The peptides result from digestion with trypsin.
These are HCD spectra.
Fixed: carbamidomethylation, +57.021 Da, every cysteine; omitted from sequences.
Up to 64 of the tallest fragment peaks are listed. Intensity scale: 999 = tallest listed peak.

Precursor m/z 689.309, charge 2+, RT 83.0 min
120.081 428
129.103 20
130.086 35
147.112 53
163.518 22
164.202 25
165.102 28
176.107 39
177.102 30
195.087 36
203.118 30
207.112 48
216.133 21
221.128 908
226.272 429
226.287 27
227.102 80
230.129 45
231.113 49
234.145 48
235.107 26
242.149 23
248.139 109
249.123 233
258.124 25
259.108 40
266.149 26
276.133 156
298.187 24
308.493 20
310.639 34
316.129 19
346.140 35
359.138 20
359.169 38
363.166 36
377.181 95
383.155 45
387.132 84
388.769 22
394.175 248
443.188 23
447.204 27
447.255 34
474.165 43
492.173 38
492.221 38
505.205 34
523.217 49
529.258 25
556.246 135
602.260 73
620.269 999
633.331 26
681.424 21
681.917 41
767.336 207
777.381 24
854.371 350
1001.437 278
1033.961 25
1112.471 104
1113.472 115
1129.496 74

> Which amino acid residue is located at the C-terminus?
K (lysine).

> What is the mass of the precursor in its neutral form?
Multiplying (m/z − 1.00728) by 2 gives a neutral mass of 1376.603 Da.

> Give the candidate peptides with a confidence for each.
TFQFSFPECSK (prob. 99%)

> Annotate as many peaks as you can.
120.081 [Imm-F], 129.103 [y1-H2O+], 130.086 [y1-NH3+], 147.112 [y1+], 207.112 [internal FS-CO], 216.133 [y2-H2O+], 221.128 [a2+], 227.102 [internal PE], 231.113 [b2-H2O+], 234.145 [y2+], 235.107 [internal FS], 248.139 [internal FQ-CO], 249.123 [b2+], 276.133 [internal FQ], 310.639 [y5++], 359.169 [b3-H2O+], 363.166 [internal QFS], 377.181 [b3+], 387.132 [internal PEC], 394.175 [y3+], 474.165 [internal PECS], 492.221 [y8-H2O++], 505.205 [y4-H2O+], 523.217 [y4+], 556.246 [y9-H2O++], 602.260 [y5-H2O+], 620.269 [y5+], 767.336 [y6+], 854.371 [y7+], 1001.437 [y8+], 1112.471 [y9-NH3+], 1113.472 [y9-NH3+ isotope], 1129.496 [y9+]

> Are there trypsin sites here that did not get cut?
Zero missed sites.

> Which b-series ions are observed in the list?
b2 and b3.